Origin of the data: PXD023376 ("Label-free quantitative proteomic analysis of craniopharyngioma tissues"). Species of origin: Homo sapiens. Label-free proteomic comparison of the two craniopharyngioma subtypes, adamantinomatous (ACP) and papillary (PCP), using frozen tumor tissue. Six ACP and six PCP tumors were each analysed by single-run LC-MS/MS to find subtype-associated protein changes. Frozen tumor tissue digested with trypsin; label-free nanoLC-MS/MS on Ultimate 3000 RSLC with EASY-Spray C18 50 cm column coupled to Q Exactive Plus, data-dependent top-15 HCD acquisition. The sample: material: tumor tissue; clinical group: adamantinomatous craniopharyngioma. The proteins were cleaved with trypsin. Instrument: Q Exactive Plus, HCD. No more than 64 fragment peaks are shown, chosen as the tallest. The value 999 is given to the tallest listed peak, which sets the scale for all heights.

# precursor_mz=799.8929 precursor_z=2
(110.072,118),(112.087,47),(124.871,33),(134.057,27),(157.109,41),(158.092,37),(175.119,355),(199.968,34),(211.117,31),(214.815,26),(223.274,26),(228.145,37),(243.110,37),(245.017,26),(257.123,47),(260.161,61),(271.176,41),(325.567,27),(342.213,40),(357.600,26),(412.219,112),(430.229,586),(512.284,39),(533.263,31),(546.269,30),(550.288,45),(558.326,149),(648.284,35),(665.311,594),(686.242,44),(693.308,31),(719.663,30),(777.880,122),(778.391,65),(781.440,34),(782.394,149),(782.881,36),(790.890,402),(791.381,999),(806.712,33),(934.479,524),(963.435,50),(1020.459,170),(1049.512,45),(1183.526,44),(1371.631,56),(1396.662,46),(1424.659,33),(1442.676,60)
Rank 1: RAHGQDLGTAGSC[+57.0215]LR
Est. probability: 0.90
Next best: none close
Mods: carbamidomethylation on C13
Error: -1.9 ppm
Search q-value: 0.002
Residues the ladder does not order: H3-Q5, G8-L14
Peak identities: 110.072: immonium H | 112.087: immonium R-NH3 | 157.109: y1-H2O+ | 158.092: y1-NH3+ | 175.119: y1+ | 211.117: b2-NH3+ | 228.145: b2+ | 271.176: y2-NH3+ | 533.263: b5-NH3+ | 550.288: b5+ | 648.284: b6-NH3+ | 665.311: b6+ | 778.391: b7+ | 790.890: precursor-H2O++ | 791.381: precursor-NH3++ | 934.479: y9+ | 1049.512: y10+ | 1371.631: y13+ | 1424.659: b14+ | 1442.676: y14+